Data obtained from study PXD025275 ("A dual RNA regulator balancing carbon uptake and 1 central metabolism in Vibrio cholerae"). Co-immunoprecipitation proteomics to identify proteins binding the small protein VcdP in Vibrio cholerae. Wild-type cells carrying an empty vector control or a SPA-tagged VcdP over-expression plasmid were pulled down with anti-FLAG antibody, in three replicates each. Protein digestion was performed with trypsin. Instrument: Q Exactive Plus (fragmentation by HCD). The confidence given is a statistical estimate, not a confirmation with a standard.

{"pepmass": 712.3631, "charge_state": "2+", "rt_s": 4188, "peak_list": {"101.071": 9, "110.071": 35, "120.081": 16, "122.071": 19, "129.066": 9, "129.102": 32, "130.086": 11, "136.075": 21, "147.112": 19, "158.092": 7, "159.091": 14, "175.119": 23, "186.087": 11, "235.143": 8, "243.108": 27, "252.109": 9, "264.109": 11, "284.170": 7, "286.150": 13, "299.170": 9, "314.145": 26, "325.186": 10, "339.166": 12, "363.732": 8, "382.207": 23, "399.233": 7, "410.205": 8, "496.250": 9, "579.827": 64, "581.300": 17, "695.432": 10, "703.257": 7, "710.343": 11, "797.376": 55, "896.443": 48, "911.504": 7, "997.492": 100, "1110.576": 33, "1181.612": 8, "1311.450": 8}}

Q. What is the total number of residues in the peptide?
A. 14 residues.

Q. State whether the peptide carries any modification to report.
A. The answer is no.

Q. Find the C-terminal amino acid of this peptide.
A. Arginine (R).

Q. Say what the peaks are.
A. 175.119 (y1 +R), 581.300 (y5), 710.343 (y6 +E), 797.376 (y7 +S), 896.443 (y8 +V), 997.492 (y9 +T), 1110.576 (y10 +L), 1181.612 (y11 +A), 129.066 (b2 +GA), 243.108 (b3 +N), 314.145 (b4 +A), 158.092 (y1-NH3), 410.205 (b5-NH3), 101.071 (a2), 286.150 (a4), 186.087 (internal-AN), 299.170 (internal-NAL), 120.081 (F immonium)

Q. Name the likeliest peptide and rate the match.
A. GANALTVSETTFGR
Estimated probability: 99%

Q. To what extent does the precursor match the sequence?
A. The m/z calculates to 712.3624, so the error is +0.9 ppm.

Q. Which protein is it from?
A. Large ribosomal subunit protein uL4 (rplD, Q9KNY5), residues 7 to 20.

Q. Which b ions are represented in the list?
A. b2, b3 and b4.

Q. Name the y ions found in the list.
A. y1, y5, y6, y7, y8, y9, y10 and y11.